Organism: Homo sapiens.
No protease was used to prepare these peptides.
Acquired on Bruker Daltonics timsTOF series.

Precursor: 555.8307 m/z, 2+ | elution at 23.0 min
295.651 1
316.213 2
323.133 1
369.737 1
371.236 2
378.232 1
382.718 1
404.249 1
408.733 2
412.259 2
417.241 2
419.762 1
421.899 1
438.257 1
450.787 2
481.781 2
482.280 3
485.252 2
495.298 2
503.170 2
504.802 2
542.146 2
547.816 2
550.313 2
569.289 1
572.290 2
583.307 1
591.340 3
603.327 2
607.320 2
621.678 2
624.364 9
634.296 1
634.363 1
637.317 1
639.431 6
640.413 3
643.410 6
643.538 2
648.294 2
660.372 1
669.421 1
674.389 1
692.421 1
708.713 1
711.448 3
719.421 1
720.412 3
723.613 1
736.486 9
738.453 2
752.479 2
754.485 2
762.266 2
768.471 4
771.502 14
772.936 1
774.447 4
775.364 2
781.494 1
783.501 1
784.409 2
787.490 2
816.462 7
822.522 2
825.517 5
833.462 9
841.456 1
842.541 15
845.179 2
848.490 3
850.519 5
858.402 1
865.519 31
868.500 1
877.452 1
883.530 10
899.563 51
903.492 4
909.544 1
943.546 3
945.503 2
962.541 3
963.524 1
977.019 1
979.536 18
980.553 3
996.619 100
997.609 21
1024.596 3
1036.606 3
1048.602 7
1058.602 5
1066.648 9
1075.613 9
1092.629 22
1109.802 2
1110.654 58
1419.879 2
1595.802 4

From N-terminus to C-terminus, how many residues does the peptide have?
10 amino acid residues.

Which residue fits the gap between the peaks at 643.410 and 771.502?
Observed difference: 128.092. Matching residue: lysine (K). Residue mass: 128.095.

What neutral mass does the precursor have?
1109.647 Da. Working: subtract the proton mass 1.00728 from the m/z, then multiply by 2.

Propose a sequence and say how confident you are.
  NPGAKRILEL (confident, 99%)

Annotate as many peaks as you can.
- 643.410: y5
- 771.502: y6
- 842.541: y7
- 899.563: y8
- 996.619: y9
- 624.364: b6
- 850.519: b8
- 754.485: y6-NH3
- 825.517: y7-NH3
- 323.133: b4-NH3
- 607.320: b6-NH3
- 719.421: b7-H2O
- 720.412: b7-NH3
- 962.541: b9-NH3
- 822.522: a8
- 1110.654: parent
- 997.609: y9 isotope

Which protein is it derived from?
X-ray repair cross-complementing protein 6 (XRCC6, P12956), residues 110 to 119.

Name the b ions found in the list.
b6 and b8.

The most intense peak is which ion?
What appears at m/z 996.619 is y9, namely the last 9 residues (PGAKRILEL), charge 1+.